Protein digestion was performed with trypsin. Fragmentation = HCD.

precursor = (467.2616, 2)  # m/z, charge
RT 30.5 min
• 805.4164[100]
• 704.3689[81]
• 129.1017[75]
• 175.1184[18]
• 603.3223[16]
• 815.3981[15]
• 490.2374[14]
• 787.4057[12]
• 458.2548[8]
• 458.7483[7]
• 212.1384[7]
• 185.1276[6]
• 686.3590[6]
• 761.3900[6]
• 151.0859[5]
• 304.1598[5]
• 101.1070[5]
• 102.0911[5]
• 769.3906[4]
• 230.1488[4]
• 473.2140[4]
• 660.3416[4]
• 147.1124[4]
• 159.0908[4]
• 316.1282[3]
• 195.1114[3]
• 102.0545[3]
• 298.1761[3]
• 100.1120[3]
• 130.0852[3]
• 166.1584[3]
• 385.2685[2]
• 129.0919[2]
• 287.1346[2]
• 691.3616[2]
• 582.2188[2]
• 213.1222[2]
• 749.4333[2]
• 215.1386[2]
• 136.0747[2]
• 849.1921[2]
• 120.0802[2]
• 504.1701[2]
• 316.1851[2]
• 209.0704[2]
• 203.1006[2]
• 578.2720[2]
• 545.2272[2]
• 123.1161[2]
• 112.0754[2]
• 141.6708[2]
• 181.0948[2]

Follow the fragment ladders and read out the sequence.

In neutral form, the 2+ precursor at m/z 467.2616 has a mass of 932.509 Da.

y ladder as read from the C-terminus, with water plus a proton (19.018) as the base:
y1 175.1184: +156.1006 = R
y2 304.1598: +129.0414 = E
y3 490.2374: +186.0776 = W
y4 603.3223: +113.0849 = L/I
y5 704.3689: +101.0466 = T
y6 805.4164: +101.0475 = T
Gap from the last y ion to MH+: 128.10 = K

The sequence assigned to this spectrum is KTTLWER, and its computed mass is 932.508 Da. Note that the steps do not separate L from I.

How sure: confident, 99%
Fragment annotation:
101.1070  a(1)
102.0545  immonium E
159.0908  immonium W
175.1184  y(1)
203.1006  int. TT
212.1384  b(2)-H2O
213.1222  b(2)-NH3
215.1386  int. TL
230.1488  b(2)
287.1346  y(2)-NH3
298.1761  int. TTL-H2O
304.1598  y(2)
316.1282  int. WE
316.1851  int. TTL
458.2548  parent-H2O²⁺
458.7483  parent-NH3²⁺
473.2140  y(3)-NH3
490.2374  y(3)
603.3223  y(4)
686.3590  y(5)-H2O
704.3689  y(5)
787.4057  y(6)-H2O
805.4164  y(6)